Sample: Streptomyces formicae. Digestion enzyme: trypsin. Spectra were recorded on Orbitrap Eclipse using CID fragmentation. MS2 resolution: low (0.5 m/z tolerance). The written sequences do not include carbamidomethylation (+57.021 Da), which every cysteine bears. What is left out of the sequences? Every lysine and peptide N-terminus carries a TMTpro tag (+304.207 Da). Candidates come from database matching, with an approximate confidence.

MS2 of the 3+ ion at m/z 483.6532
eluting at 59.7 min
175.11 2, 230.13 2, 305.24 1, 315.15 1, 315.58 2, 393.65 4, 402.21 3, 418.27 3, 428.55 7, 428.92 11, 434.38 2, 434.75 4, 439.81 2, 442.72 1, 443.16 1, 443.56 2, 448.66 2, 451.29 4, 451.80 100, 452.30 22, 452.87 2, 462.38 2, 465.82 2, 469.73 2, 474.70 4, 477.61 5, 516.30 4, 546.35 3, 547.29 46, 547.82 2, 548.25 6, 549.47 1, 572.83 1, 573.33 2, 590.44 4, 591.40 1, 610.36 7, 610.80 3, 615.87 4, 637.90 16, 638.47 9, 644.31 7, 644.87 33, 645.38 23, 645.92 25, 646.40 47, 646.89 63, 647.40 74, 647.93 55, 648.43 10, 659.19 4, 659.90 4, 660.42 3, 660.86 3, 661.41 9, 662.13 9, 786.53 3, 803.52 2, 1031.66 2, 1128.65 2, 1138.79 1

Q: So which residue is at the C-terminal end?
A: Arginine (R)

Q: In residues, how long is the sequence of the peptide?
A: 7 amino acid residues.

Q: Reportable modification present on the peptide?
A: No, none to report.

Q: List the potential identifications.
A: IEVPVKR, probability 98%

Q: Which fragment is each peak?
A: {"y1+": 175.11, "y4++": 402.21, "b1+": 418.27, "y5++": 451.80, "y6++": 516.30, "b2+": 547.29, "y2-NH3+": 590.44, "y2-NH3+ M+1": 591.40, "b6++": 637.90, "b3+": 646.40, "y4-NH3+": 786.53, "y4+": 803.52, "y6+": 1031.66}

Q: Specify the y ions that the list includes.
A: y1, y4, y5 and y6.

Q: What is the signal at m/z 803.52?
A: The peak at m/z 803.52 comes from y4+, that is, the last 4 residues (PVKR), charge 1+.

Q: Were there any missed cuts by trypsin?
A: 1 (after K6).